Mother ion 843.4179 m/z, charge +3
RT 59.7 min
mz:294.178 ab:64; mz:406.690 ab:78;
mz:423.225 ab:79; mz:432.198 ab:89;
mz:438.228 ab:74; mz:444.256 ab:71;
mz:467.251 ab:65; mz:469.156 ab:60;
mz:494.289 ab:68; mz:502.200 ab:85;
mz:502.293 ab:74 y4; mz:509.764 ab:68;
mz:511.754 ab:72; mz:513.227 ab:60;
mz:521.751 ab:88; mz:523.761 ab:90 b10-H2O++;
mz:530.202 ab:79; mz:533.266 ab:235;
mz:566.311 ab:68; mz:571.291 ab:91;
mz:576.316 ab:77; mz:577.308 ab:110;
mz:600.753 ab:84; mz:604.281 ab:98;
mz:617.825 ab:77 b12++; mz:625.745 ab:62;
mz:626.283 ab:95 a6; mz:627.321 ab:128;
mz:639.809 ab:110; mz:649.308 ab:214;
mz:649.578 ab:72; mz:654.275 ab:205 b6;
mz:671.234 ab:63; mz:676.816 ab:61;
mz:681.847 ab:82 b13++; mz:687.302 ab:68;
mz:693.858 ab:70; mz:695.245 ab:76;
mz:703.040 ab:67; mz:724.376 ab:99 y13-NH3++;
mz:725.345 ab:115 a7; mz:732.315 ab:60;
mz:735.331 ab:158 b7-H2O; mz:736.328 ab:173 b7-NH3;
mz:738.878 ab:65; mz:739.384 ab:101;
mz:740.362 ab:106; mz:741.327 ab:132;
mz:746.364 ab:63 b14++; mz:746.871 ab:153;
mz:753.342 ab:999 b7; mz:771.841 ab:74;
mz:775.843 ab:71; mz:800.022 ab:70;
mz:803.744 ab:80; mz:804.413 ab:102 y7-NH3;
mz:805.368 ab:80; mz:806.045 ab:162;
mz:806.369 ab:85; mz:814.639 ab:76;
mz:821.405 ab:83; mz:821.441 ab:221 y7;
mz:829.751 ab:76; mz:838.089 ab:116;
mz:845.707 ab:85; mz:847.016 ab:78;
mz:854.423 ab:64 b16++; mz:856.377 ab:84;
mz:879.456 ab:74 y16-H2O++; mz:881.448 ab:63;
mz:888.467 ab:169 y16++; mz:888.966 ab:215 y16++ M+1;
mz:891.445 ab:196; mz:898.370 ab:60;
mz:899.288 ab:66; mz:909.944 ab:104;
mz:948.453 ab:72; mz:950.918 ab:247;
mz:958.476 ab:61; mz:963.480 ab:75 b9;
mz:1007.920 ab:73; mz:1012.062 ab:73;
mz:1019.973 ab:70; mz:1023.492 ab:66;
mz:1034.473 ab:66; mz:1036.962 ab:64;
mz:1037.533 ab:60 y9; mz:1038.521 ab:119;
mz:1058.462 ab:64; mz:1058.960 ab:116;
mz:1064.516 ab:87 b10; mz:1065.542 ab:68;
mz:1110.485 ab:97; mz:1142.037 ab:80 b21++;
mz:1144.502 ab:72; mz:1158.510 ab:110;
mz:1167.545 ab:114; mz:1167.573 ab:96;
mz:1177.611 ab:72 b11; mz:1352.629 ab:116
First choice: THTQDAVPLTLGQEFS(-h2o)GYVQQVK
Match confidence: fair
Could also be: THTQDAVPLTLGQE(-h2o)FSGYVQQVK [speculative]
Measured neutral mass: 2527.232 Da

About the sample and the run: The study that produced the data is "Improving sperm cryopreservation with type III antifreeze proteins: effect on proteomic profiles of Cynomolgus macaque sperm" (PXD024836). Conditions of this sample: organism: Macaca fascicularis; material: sperm. For digestion, trypsin was used. Analysis was carried out on timsTOF Pro.